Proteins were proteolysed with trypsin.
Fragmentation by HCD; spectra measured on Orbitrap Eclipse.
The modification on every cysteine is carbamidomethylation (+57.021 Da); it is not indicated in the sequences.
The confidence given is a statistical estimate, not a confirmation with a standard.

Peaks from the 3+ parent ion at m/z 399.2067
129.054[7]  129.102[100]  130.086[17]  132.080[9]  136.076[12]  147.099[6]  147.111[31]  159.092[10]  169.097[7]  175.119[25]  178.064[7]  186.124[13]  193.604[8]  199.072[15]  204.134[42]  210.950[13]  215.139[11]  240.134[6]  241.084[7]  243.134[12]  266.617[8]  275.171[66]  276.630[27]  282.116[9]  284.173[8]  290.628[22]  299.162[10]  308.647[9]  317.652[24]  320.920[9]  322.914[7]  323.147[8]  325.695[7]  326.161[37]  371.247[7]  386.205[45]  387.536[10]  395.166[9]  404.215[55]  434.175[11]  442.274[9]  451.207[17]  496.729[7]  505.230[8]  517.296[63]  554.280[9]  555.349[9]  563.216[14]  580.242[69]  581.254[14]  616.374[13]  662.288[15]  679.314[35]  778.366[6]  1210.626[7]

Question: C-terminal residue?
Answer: That is lysine (K).

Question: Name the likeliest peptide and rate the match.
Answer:
  ANHQEVLEAGK (high)

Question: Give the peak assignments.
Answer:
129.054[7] [?]  129.102[100] [y1-H2O]  130.086[17] [y1-NH3]  132.080[9] [?]  136.076[12] [?]  147.099[6] [?]  147.111[31] [y1]  159.092[10] [?]  169.097[7] [?]  175.119[25] [?]  178.064[7] [?]  186.124[13] [y2-H2O]  193.604[8] [y4-H2O 2+]  199.072[15] [?]  204.134[42] [y2]  210.950[13] [?]  215.139[11] [internal LE-CO]  240.134[6] [?]  241.084[7] [?]  243.134[12] [internal LE]  266.617[8] [?]  275.171[66] [y3]  276.630[27] [?]  282.116[9] [b5-NH3 2+]  284.173[8] [?]  290.628[22] [b5 2+]  299.162[10] [?]  308.647[9] [?]  317.652[24] [?]  320.920[9] [?]  322.914[7] [?]  323.147[8] [b3]  325.695[7] [?]  326.161[37] [?]  371.247[7] [?]  386.205[45] [y4-H2O]  387.536[10] [?]  395.166[9] [internal HQE]  404.215[55] [y4]  434.175[11] [b4-NH3]  442.274[9] [?]  451.207[17] [b4]  496.729[7] [?]  505.230[8] [?]  517.296[63] [y5]  554.280[9] [y10-NH3 2+]  555.349[9] [?]  563.216[14] [b5-NH3]  580.242[69] [b5]  581.254[14] [?]  616.374[13] [y6]  662.288[15] [b6-NH3]  679.314[35] [b6]  778.366[6] [?]  1210.626[7] [?]

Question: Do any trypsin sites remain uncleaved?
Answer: No site was missed.